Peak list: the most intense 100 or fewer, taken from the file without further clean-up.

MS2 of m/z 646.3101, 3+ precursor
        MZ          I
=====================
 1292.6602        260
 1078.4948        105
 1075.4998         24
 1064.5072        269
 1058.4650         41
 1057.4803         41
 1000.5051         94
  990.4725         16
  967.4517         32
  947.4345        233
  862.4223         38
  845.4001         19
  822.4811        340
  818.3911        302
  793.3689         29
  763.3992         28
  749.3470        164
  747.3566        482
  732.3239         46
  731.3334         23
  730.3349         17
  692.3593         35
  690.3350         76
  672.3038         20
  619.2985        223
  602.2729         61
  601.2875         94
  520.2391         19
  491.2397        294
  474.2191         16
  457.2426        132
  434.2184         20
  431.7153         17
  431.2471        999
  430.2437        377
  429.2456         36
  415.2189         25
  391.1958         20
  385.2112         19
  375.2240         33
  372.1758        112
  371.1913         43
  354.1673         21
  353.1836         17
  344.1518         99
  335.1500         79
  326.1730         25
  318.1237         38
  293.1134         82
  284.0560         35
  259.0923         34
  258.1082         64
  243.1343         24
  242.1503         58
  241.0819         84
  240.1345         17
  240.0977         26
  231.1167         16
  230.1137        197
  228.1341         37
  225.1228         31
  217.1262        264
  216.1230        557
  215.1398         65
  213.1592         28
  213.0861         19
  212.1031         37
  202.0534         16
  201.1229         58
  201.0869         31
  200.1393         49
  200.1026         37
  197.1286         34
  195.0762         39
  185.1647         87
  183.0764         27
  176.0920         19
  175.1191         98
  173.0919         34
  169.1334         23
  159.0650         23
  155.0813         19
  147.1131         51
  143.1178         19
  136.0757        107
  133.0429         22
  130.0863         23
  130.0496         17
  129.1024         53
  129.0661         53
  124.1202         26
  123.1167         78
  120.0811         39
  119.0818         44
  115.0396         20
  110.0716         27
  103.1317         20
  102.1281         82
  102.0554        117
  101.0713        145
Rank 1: TQNIYELQEAGAQGVC[Carbamidomethyl]R - 0.99
Calculated mass: 1935.9109 Da
Explained intensity: 38%
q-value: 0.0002
Measured neutral mass: 1935.908 Da
Stretches of unproven order: T1-Q2, N3-I4, Y5-E6
Peaks accounted for: 101.0713 Imm-Q, 102.0554 Imm-E, 133.0429 Imm-C(cam), 136.0757 Imm-Y, 175.1191 y1, 200.1026 AGA internal, 212.1031 b2-18, 213.0861 b2-17, 230.1137 b2, 231.1167 b2 isotope, 240.0977 EAG-18 internal, 258.1082 EAG internal, 318.1237 y2-17, 335.1500 y2, 353.1836 ELQ-18 internal, 371.1913 ELQ internal, 391.1958 NIY internal, 429.2456 a4, 434.2184 y3, 457.2426 b4, 474.2191 y9(2+), 491.2397 y4, 520.2391 NIYE internal, 602.2729 y5-17, 619.2985 y5, 690.3350 y6, 730.3349 y7-17, 731.3334 b6-18, 732.3239 b6-17, 747.3566 y7, 749.3470 b6, 818.3911 y8, 845.4001 b7-17, 947.4345 y9, 1057.4803 y10-18, 1058.4650 y10-17, 1075.4998 y10

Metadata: Sample source (organism): Danio rerio. Recorded for this sample: material: larval heads. Peptides were produced with trypsin as the protease. The instrument in this experiment was Q Exactive. Charge deconvolution was applied to those fragments whose charge was readable.